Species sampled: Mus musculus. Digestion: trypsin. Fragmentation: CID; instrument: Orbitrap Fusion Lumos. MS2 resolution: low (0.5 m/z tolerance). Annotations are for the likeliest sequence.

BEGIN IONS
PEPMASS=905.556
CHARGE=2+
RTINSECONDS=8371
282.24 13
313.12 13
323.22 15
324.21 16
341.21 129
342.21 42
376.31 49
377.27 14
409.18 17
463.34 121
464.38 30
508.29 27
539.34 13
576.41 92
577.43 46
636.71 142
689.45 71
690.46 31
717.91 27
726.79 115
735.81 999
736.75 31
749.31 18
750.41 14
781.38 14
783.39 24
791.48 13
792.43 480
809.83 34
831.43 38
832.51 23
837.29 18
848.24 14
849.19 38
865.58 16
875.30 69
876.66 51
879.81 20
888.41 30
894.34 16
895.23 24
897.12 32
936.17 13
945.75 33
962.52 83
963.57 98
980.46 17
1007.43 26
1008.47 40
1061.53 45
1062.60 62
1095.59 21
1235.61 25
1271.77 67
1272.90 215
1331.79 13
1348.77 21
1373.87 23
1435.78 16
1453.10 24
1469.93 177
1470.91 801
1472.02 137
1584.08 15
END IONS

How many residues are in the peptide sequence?
Its length is 14 residues.

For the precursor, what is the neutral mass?
By the relation M = (m/z − 1.00728) × 2, M is 1809.097 Da.

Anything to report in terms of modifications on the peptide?
Yes, the peptide has a TMT 6/10/11-plex tag on K14.

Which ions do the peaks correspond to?
y1 = 376.31, y2 = 463.34, y3 = 576.41, y4 = 689.45, y6 = 962.52, y7 = 1061.53, y9 = 1271.77, y9^2+ = 636.71, y11 = 1469.93, y11^2+ = 735.81, y12^2+ = 792.43, b3 = 341.21, b5 = 539.34, b3-18 = 323.22, b3-17 = 324.21, b8-17 = 831.43, y1 13C = 377.27, y2 13C = 464.38, y3 13C = 577.43, y4 13C = 690.46, b8-17 13C = 832.51

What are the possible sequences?
NLLPTPIVSWLISK[TMT6plex], 0.99

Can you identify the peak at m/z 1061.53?
Peak at m/z 1061.53, assigned y7: the last 7 residues (VSWLISK), charge 1+.

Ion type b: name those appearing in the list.
b3 and b5.

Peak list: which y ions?
y1, y2, y3, y4, y6, y7, y9, y11 and y12.

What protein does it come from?
Flavin-containing monooxygenase 1 (Fmo1, P50285), residues 245 to 258.